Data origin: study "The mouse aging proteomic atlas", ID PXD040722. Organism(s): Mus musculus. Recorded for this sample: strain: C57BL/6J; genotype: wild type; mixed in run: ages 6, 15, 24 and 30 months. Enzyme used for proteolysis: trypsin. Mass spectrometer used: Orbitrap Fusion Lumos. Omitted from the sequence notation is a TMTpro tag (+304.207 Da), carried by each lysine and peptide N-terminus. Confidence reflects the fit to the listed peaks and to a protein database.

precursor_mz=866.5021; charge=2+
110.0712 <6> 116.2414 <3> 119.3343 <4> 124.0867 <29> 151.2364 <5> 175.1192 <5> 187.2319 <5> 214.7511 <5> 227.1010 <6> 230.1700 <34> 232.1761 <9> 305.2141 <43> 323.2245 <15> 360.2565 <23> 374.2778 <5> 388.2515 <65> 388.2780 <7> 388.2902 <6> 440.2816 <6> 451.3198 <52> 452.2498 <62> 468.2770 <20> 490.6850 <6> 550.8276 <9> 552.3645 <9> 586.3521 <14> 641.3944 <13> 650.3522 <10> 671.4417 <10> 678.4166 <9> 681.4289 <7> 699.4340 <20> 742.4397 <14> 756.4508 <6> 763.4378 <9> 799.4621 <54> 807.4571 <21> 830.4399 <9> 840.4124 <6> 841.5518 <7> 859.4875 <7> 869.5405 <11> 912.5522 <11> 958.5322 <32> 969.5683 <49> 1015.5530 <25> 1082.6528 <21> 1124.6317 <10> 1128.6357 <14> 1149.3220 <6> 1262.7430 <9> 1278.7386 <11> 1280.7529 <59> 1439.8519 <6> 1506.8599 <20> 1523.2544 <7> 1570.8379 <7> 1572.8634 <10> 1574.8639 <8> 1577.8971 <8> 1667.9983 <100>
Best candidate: M(+15.99)PTLGLGTW(+3.99)K
Reliability: fairly high, 90%
Mods: oxidation on M1 and oxidation to kynurenine on W9
Elemental formula: C66[13C]14H132N14[15N]4O21S
Monoisotopic mass: 1730.9886 Da
Precursor mass error: +0.6 ppm
Share of listed intensity explained: 42%
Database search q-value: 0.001
Species: Mus musculus
Observed mass: 1730.990 Da
Fragment assignments:
110.0712 <6>(?) 116.2414 <3>(?) 119.3343 <4>(?) 124.0867 <29>(?) 151.2364 <5>(?) 175.1192 <5>(?) 187.2319 <5>(?) 214.7511 <5>(?) 227.1010 <6>(?) 230.1700 <34>(?) 232.1761 <9>(?) 305.2141 <43>(whole tag) 323.2245 <15>(?) 360.2565 <23>(?) 374.2778 <5>(?) 388.2515 <65>(?) 388.2780 <7>(?) 388.2902 <6>(?) 440.2816 <6>(?) 451.3198 <52>(y1) 452.2498 <62>(b1) 468.2770 <20>(?) 490.6850 <6>(?) 550.8276 <9>(?) 552.3645 <9>(?) 586.3521 <14>(b3-CH4SO) 641.3944 <13>(y2) 650.3522 <10>(b3) 671.4417 <10>(?) 678.4166 <9>(?) 681.4289 <7>(?) 699.4340 <20>(b4-CH4SO) 742.4397 <14>(y3) 756.4508 <6>(?) 763.4378 <9>(b4) 799.4621 <54>(y4) 807.4571 <21>(?) 830.4399 <9>(?) 840.4124 <6>(?) 841.5518 <7>(?) 859.4875 <7>(?) 869.5405 <11>(b6-CH4SO) 912.5522 <11>(y5) 958.5322 <32>(?) 969.5683 <49>(y6) 1015.5530 <25>(?) 1082.6528 <21>(y7) 1124.6317 <10>(?) 1128.6357 <14>(?) 1149.3220 <6>(?) 1262.7430 <9>(y9-H2O) 1278.7386 <11>(?) 1280.7529 <59>(y9) 1439.8519 <6>(?) 1506.8599 <20>(?) 1523.2544 <7>(?) 1570.8379 <7>(?) 1572.8634 <10>(?) 1574.8639 <8>(?) 1577.8971 <8>(?) 1667.9983 <100>(?)